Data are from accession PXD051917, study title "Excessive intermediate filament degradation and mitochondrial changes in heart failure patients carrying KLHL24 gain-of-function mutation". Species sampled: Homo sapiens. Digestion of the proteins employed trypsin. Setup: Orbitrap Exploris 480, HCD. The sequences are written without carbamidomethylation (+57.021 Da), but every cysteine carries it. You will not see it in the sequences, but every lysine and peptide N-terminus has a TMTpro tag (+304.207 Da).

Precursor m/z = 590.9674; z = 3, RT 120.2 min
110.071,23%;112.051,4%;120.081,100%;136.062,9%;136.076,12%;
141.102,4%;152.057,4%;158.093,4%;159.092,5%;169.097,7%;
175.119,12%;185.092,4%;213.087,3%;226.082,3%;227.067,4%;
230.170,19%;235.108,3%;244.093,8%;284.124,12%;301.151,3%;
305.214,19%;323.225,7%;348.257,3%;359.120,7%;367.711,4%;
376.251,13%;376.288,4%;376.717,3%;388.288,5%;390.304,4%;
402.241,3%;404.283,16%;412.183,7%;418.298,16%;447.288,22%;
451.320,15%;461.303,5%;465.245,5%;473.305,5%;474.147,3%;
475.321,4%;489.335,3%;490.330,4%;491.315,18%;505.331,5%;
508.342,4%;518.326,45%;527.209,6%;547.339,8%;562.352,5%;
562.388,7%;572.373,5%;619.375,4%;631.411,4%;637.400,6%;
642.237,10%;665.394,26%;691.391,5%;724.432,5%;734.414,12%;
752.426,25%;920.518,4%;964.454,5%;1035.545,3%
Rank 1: AAAFSPADQDDFVI
Conf.: 0.99
Formula: C74[13C]7H120N16[15N]2O26; Calculated monoisotopic mass: 1769.8797 Da; Mass error: +0.4 ppm; Share of listed intensity explained: 57%; Backbone bonds with an ion: 7 of 13; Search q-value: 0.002; From protein: SH3 domain-binding protein 4 (SH3BP4, Q9P0V3); Residues: 950-963; Protein's organism: Homo sapiens
Peak annotations:
120.081,Imm-F
518.326,b3+
665.394,b4+
752.426,b5+
447.288,b2+
305.214,whole tag
376.251,b1+
284.124,internal PAD
734.414,b5-H2O+
642.237,internal PADQDD
244.093,internal DQ
169.097,internal PA
359.120,internal DQD
412.183,internal PADQ
527.209,internal PADQD
637.400,a4+
724.432,a5+
490.330,a3+
141.102,internal PA-CO
920.518,b7+
185.092,internal SP
1035.545,b8+
474.147,internal DQDD
348.257,a1+
235.108,internal FS